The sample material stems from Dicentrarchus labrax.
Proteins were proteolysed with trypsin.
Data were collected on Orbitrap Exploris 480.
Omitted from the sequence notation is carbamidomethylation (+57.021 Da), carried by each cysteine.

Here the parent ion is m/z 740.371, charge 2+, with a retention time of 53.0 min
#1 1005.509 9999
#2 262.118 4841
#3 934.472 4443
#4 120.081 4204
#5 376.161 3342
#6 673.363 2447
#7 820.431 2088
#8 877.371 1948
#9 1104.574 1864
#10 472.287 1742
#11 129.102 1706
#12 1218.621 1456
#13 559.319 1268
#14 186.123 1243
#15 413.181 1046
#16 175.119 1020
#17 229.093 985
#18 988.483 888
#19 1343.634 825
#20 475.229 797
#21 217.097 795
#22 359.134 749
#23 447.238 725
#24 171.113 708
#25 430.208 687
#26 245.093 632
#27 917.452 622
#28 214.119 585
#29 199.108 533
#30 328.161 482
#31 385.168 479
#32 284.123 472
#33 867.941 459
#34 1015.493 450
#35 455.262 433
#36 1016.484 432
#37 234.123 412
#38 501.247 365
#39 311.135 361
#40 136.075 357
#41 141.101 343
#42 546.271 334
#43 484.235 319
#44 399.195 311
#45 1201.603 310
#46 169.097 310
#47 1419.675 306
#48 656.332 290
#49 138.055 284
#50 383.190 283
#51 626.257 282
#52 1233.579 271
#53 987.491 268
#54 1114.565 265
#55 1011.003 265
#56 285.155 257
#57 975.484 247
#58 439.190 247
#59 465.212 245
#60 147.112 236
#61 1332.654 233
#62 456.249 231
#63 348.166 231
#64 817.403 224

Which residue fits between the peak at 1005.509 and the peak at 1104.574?
Gap: 99.065 | Match: valine (V) | Residue mass: 99.068

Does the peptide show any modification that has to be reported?
Negative.

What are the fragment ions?
175.119 = y1; 472.287 = y4; 559.319 = y5; 673.363 = y6; 820.431 = y7; 934.472 = y8; 1005.509 = y9; 1104.574 = y10; 1218.621 = y11; 1332.654 = y12; 262.118 = b2; 376.161 = b3; 475.229 = b4; 546.271 = b5; 455.262 = y4-NH3; 656.332 = y6-NH3; 917.452 = y8-NH3; 987.491 = y9-H2O; 988.483 = y9-NH3; 1201.603 = y11-NH3; 245.093 = b2-NH3; 359.134 = b3-NH3; 234.123 = a2; 348.166 = a3; 447.238 = a4; 171.113 = int VA; 186.123 = int NV-CO; 214.119 = int NV; 229.093 = int NN; 285.155 = int NVA; 328.161 = int NNV; 399.195 = int NNVA; 120.081 = imm F

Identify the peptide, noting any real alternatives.
FNNVANFNSPSLR, probability 99%
Another precursor seems to contribute: TPADVTTLSVEVKPEADCTGK (3+, m/z 740.03): 147.112 = y1; 199.108 = b2; 465.212 = y4; 877.371 = y8; 1114.565 = b11; 1233.579 = y11; 1419.675 = y13